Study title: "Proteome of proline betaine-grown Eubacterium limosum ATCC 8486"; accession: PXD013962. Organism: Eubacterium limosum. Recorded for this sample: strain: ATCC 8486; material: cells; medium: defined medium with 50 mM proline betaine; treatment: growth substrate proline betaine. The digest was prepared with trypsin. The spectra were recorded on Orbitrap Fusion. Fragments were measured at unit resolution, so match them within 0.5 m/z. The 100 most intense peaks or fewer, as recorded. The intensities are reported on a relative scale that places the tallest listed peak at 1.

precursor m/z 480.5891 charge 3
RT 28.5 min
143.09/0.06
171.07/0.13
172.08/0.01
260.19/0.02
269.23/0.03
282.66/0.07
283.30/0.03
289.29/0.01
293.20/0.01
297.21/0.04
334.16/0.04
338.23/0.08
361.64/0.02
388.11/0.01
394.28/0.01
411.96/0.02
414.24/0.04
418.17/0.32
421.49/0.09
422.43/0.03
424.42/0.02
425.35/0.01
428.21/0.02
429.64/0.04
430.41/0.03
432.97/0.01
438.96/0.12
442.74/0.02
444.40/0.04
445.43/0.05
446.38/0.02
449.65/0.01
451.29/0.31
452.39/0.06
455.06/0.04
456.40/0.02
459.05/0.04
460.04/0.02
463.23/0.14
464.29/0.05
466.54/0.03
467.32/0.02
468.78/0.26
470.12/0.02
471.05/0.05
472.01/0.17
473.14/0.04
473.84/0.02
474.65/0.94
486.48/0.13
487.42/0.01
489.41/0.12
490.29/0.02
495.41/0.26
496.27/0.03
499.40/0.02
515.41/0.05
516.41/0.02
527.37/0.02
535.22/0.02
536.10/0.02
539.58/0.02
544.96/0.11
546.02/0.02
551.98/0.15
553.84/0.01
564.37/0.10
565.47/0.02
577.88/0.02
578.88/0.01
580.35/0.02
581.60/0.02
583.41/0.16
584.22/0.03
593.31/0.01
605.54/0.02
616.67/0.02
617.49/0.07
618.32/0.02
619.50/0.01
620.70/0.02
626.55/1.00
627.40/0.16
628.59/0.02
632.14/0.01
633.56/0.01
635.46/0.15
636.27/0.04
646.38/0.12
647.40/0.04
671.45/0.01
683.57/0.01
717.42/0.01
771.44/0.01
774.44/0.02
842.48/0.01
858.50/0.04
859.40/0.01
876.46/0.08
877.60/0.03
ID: GIYETPGGTILYR [high]
Formula: C66H102N16O20
Error: -0.1 ppm
Share of listed intensity explained: 56%
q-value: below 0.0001
Source protein: Argininosuccinate synthase (argG, A0A1H0N1J3)
Location: 272-284
Protein's organism: Eubacterium limosum
Precursor neutral mass: 1438.745 Da
Residues the ladder does not order: G1-I2, T5-T9, Y12-R13
Identified fragments: a2 at 143.09, b2 at 171.07, b3 at 334.16, y2 at 338.23, y8 2+ or b9 2+ at 438.96, y3 at 451.29, y3 M+1 at 452.39, b4 at 463.23, b4 M+1 at 464.29, prec-H2O 3+ at 474.65, b10-H2O 2+ at 486.48, y9 2+ at 489.41, b10 2+ at 495.41, y10-H2O 2+ at 544.96, b11 2+ at 551.98, y4 at 564.37, y4 M+1 at 565.47, y11-H2O 2+ at 626.55, y11 2+ at 635.46